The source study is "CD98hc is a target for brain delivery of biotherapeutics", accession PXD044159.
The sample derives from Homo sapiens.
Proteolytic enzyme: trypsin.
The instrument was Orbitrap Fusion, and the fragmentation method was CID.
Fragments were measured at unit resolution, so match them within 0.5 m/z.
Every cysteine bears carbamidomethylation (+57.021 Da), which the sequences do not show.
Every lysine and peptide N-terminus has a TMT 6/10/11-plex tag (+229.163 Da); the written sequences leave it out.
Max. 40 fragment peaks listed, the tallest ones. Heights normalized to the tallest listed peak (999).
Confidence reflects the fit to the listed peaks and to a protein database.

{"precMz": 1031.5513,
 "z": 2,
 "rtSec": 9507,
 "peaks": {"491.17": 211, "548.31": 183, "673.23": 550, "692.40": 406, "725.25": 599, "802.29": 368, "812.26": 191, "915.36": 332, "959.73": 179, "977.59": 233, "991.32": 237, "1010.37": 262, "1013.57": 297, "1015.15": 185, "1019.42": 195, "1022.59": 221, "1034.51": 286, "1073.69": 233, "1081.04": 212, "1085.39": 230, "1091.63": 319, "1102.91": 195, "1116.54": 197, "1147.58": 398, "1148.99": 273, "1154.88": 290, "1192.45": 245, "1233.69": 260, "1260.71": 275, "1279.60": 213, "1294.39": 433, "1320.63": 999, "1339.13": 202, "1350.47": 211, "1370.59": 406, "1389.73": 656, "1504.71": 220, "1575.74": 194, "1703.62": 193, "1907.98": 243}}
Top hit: EQADELLGGVEGAYILR (confidence 99%)
Monoisotopic mass: 2061.0945 Da; Matched intensity: 42%; Bond coverage: 8 of 16; Protein match: Beta-chimaerin (CHN2, P52757); Location: 67-83; Order taken from the database: E1-Q2, G9-E11, G12-R17
Explained peaks: 1389.73 [y13]; 673.23 [b4]; 692.40 [y6]; 1370.59 [b11]; 1147.58 [y11]; 802.29 [b5]; 915.36 [b6]; 1034.51 [y10]; 1260.71 [y12]; 1010.37 [b7-H2O]; 977.59 [y9]; 1085.39 [b8]; 1022.59 [precursor-H2O++]; 1504.71 [y14]; 1575.74 [y15]